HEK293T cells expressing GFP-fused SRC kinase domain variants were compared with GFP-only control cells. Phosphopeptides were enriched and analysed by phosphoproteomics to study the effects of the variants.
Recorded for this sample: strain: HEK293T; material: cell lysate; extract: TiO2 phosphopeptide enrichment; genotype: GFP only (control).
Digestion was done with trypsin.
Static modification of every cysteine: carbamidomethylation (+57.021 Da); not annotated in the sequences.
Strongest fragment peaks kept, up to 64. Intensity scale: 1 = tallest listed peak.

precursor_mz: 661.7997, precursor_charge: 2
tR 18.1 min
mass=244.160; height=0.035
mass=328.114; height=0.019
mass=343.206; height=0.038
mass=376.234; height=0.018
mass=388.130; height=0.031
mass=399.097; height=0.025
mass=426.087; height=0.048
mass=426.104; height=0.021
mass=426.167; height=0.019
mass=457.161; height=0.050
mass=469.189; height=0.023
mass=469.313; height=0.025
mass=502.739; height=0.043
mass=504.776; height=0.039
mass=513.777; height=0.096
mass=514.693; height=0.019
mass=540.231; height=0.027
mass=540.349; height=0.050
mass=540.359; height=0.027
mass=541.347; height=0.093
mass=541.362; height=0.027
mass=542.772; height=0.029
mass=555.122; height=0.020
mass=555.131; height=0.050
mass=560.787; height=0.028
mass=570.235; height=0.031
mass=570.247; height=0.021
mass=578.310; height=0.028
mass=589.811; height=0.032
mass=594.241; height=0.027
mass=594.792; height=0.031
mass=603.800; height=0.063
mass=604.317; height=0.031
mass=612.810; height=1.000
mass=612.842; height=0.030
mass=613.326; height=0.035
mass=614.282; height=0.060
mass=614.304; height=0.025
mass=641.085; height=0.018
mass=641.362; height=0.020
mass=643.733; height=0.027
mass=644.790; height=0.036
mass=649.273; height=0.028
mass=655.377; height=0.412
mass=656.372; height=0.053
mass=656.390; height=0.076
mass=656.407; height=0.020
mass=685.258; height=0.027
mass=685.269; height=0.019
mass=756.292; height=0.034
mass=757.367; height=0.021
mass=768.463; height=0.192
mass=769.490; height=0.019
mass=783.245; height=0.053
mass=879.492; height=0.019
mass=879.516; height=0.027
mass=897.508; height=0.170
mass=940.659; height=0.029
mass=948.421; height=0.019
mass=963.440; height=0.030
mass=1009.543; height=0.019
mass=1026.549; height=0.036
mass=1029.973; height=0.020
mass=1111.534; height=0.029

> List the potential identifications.
- S(ph)EEEIDAPKPK, secure

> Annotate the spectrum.
b3-H3PO4 at 328.114, b3 at 426.087, b4-H3PO4 at 457.161, y4 at 469.313, y9-H2O++ at 504.776, y9++ at 513.777, y5 at 540.349, b4 at 555.131, b5-H3PO4 at 570.235, precursor-H3PO4++ at 612.810, y6 at 655.377, b6-H3PO4 at 685.269, b7-H3PO4 at 756.292, y7 at 768.463, b6 at 783.245, y8-H2O at 879.492, y8 at 897.508, y9 at 1026.549

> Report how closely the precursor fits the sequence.
m/z (calc) = 661.7974; error = +3.5 ppm.